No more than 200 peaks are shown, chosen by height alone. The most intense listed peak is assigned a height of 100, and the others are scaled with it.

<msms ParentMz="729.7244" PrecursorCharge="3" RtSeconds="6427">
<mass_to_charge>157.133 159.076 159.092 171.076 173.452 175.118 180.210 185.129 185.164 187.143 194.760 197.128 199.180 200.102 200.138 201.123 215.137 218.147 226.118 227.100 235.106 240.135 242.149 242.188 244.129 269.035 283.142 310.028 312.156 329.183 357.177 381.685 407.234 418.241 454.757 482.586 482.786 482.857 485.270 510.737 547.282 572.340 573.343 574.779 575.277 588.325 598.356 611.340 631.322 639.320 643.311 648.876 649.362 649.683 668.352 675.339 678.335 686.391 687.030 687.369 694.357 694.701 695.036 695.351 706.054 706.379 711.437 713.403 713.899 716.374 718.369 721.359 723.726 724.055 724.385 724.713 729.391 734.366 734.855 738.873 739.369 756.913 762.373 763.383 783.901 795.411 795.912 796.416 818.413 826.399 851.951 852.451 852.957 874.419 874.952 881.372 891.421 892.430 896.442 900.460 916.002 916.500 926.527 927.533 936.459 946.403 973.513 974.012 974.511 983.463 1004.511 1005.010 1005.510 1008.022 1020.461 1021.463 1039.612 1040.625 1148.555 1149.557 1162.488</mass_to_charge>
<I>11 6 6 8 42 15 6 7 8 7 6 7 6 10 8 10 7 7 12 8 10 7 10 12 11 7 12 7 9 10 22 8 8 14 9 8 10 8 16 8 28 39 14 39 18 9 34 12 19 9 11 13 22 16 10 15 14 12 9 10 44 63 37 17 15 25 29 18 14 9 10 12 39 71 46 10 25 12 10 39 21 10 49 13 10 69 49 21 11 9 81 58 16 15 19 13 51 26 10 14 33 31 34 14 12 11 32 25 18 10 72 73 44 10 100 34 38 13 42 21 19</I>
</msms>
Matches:
- AGLDKIISQIKEESQETAAR - 99%
Calculated mass: 2186.1543 Da; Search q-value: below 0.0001; Protein: V-type ATP synthase subunit E (WMQ36_04720, A0ABV1D1K1); Residues: 2-21; Organism: Enterocloster hominis; Observed mass: 2186.151 Da; Residues whose order the peaks leave open: A1-L3, T17-A19
Peak labels:
1020.461  y(9)+
851.951  y(15)++
724.055  parent-NH3+++
795.411  y(14)++
852.451  y(15)++ isotope
891.421  y(8)+
795.912  y(14)++ isotope
762.373  y(7)+
724.385  parent-NH3+++ isotope
1148.555  y(10)+
738.873  y(13)++
723.726  parent-H2O+++
574.779  y(10)++
1039.612  b(10)+
1021.463  y(9)+ isotope
598.356  b(6)+
926.527  b(9)+
916.002  y(16)++
973.513  y(17)++
916.500  y(16)++ isotope
711.437  b(7)+
547.282  y(5)+
892.430  y(8)+ isotope
974.012  y(17)++ isotope
357.177  b(4)+
796.416  y(14)++ 2nd isotope
739.369  y(13)++ isotope
1149.557  y(10)+ isotope
631.322  y(11)++
575.277  y(10)++ isotope
974.511  y(17)++ 2nd isotope
713.403  b(13)++
695.351  y(12)++
485.270  b(5)+
852.957  y(15)++ 2nd isotope
675.339  y(6)+
175.118  y(1)+
927.533  b(9)+ isotope
418.241  y(4)+
713.899  b(13)++ isotope
1040.625  b(10)+ isotope
763.383  y(7)+ isotope
648.876  b(12)++
242.188  internal KI
244.129  internal DK
756.913  b(14)++
724.713  parent-NH3+++ 2nd isotope
201.123  internal IS
329.183  a(4)+
242.149  b(3)+
454.757  b(9)-H2O++
510.737  y(9)++
381.685  y(7)++

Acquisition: The sample: material: cell lysate; treatment: vehicle (DMSO); time: 4 h. Protease for the digest: trypsin. MS/MS acquired on Orbitrap Fusion.